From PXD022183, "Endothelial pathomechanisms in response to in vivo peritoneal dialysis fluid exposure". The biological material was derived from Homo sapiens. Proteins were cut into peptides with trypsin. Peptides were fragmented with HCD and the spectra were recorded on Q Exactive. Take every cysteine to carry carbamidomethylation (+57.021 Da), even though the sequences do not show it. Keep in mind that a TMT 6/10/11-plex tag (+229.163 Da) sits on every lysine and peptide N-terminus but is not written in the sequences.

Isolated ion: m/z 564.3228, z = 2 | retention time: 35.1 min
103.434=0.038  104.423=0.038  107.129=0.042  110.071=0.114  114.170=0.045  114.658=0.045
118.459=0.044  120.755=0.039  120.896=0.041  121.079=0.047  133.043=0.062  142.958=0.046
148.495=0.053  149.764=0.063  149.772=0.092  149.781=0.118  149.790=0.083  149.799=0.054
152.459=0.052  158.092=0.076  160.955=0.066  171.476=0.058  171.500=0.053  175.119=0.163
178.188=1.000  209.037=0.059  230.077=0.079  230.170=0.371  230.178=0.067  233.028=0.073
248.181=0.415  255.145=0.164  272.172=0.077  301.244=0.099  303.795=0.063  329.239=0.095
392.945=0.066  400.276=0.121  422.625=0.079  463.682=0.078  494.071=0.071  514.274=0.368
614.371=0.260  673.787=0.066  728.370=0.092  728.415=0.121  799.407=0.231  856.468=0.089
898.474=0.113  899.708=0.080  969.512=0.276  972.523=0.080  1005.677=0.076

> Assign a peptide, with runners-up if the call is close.
VAVDNQPR 99%

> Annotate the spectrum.
158.09 is y1-NH3, 175.12 is y1, 230.17 is whole tag, 255.15 is y2-NH3, 272.17 is y2, 301.24 is a1, 329.24 is b1, 400.28 is b2, 514.27 is y4, 614.37 is b4, 728.37 is y6, 728.42 is b5, 799.41 is y7, 856.47 is b6

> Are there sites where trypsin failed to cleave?
It has none.

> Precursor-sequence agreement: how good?
The deviation from the calculated m/z of 564.3222 is +1.1 ppm.

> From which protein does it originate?
Interferon-induced GTP-binding protein Mx2 (MX2, P20592), residues 232 to 239.

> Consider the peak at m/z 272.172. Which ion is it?
The ion y2 accounts for m/z 272.172: the last 2 residues (PR), charge 1+.